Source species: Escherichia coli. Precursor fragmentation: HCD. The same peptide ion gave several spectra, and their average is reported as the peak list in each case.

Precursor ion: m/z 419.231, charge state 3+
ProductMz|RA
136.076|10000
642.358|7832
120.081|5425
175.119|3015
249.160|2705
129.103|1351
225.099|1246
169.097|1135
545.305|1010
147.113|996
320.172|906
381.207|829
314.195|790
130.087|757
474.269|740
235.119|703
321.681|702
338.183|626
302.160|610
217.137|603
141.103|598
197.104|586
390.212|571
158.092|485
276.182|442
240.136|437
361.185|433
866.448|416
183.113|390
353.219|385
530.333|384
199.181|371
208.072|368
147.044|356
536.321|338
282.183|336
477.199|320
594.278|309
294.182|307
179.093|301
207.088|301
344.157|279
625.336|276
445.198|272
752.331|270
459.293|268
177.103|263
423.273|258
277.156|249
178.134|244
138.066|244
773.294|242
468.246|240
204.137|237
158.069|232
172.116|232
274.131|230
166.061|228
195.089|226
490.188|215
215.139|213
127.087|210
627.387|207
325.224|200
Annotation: 136.076 imm. Y | 141.103 PA-28 internal | 158.092 y(1)-17 | 169.097 PA internal | 175.119 y(1) | 197.104 SH-28 internal | 207.088 SH-18 internal | 225.099 SH internal | 235.119 HP internal | 249.160 a(2) | 277.156 b(2) | 282.183 PAI internal | 320.172 LSH-18 internal | 321.681 y(6)(2+) | 338.183 LSH internal | 344.157 y(3)-17 | 353.219 PAIA internal | 361.185 y(3) | 381.207 y(7)-18(2+) | 390.212 y(7)(2+) | 468.246 PAIAD internal | 474.269 y(4) | 545.305 y(5) | 625.336 y(6)-17 | 642.358 y(6) | 866.448 y(8)
Top candidate: YLLSHPAIADR (0.99)
Protein match: ATP-dependent RNA helicase RhlB (rhlB, P0A8J8)
Taxon: Escherichia coli